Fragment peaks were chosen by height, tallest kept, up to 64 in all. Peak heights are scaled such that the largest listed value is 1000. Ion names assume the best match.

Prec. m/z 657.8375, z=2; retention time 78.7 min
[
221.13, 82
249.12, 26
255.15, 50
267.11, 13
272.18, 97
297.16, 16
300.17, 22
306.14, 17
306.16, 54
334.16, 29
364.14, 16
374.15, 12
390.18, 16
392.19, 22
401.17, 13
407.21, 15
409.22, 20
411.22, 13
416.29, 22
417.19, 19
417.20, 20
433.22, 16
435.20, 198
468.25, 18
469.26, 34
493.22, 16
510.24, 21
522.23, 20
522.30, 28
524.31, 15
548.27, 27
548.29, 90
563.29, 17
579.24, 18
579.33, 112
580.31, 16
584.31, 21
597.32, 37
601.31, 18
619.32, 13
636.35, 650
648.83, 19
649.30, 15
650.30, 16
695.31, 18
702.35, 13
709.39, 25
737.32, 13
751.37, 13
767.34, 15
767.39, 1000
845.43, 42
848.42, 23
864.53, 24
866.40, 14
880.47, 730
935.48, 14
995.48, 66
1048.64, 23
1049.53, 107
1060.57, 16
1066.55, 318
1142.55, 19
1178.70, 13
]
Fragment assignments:
767.39,y7
880.47,y8
636.35,y6
1066.55,y9
435.20,b3
579.33,y5
1049.53,y9-NH3
272.18,internal-WL-CO
548.29,b4
221.13,a2
306.16,internal-FW-CO
334.16,internal-FW
522.30,y4
392.19,y3-NH3
300.17,internal-WL
409.22,y3
648.83,precursor-H2O++
417.19,b3-H2O
407.21,a3
619.32,y6-NH3
Peptide: TFWLMGGIYAR (confident, 99%)
Chemical formula: C63H91N15O14S
Matched intensity: 80%

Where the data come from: Origin (species): Adineta vaga. Recorded for this sample: material: whole animal soluble protein extract. The protease here was trypsin. Tandem mass spectra were obtained on timsTOF Pro.